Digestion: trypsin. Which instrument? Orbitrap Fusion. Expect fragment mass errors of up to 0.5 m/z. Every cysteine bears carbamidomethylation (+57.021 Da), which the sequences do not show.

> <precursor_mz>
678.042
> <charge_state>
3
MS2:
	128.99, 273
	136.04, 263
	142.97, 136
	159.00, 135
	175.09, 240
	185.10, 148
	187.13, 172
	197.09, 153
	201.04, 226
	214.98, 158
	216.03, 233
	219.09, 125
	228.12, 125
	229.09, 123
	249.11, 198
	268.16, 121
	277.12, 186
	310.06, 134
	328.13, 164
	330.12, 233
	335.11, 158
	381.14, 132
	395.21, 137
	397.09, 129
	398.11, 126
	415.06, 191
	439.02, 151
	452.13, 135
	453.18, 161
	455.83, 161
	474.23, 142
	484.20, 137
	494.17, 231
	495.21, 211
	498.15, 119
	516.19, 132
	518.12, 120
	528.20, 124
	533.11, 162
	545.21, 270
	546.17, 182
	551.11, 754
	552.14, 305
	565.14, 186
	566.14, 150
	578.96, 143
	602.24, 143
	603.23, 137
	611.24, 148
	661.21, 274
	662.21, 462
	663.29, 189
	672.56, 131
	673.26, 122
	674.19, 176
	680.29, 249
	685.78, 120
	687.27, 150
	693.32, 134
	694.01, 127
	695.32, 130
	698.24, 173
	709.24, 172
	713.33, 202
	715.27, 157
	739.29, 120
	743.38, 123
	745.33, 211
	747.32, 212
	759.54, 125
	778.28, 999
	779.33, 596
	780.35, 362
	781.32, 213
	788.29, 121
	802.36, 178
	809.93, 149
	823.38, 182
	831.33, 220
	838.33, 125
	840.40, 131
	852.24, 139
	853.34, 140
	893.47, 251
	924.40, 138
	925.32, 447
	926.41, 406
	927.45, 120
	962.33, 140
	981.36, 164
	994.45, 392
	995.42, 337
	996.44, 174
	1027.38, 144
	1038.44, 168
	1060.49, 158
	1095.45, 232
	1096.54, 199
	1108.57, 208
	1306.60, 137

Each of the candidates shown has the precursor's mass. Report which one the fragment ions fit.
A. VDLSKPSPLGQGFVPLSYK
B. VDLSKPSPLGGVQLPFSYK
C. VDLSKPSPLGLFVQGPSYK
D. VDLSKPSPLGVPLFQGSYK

Best fit: C

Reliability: confident, 99%
Peak identities: 128.99 = y1-H2O, 136.04 = immonium Y, 214.98 = b2, 310.06 = y2, 328.13 = b3, 397.09 = y3, 415.06 = b4, 494.17 = y4, 498.15 = b10²⁺, 533.11 = y5-H2O, 551.11 = y5, 552.14 = y5+i, 661.21 = y6-H2O, 662.21 = y6-NH3, 663.29 = y6-NH3+i, 709.24 = b7-H2O, 745.33 = y14²⁺, 778.28 = y7, 779.33 = y7+i, 925.32 = y8, 994.45 = b10, 1038.44 = y9, 1095.45 = y10, 1096.54 = y10+i